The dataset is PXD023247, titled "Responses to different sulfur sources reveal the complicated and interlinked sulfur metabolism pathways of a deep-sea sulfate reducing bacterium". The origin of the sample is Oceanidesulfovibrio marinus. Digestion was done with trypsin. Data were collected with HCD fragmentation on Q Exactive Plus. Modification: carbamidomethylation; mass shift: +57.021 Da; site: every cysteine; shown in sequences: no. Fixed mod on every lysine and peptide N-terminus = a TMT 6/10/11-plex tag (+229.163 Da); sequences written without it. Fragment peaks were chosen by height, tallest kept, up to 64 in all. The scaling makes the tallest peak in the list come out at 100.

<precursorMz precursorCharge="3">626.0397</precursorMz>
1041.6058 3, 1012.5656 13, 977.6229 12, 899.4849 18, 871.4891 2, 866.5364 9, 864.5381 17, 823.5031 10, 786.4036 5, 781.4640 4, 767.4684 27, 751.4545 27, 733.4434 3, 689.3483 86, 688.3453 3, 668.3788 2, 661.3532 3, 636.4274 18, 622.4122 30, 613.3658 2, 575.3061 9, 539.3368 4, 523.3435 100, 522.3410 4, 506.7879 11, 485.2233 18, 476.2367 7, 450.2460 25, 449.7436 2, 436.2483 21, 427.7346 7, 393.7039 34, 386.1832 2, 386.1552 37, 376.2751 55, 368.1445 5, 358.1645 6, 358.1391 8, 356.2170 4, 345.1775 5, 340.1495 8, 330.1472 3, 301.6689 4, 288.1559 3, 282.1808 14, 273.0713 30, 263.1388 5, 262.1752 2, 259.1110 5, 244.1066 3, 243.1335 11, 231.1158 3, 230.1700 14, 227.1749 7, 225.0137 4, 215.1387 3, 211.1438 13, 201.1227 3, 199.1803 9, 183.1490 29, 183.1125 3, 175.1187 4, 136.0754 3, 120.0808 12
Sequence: MDVNPILIEVFK (very strong, 99%)
Mass error: +1.5 ppm
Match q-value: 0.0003
Measured neutral mass: 1875.097 Da
Order taken from the database: M1-D2
Ions assigned: 523.3435 y2, 689.3483 b4, 376.2751 y1, 622.4122 y3, 183.1490 int. PI-CO, 751.4545 y4, 899.4849 b6, 864.5381 y5, 230.1700 intact tag, 1012.5656 b7, 211.1438 int. PI, 977.6229 y6, 120.0808 imm(F), 243.1335 int. IE, 199.1803 int. IL-CO, 575.3061 b3, 476.2367 b2, 227.1749 int. IL, 786.4036 b5, 356.2170 int. LIE, 215.1387 int. IE-CO, 733.4434 y4-H2O, 661.3532 a4, 262.1752 y2^2, 871.4891 a6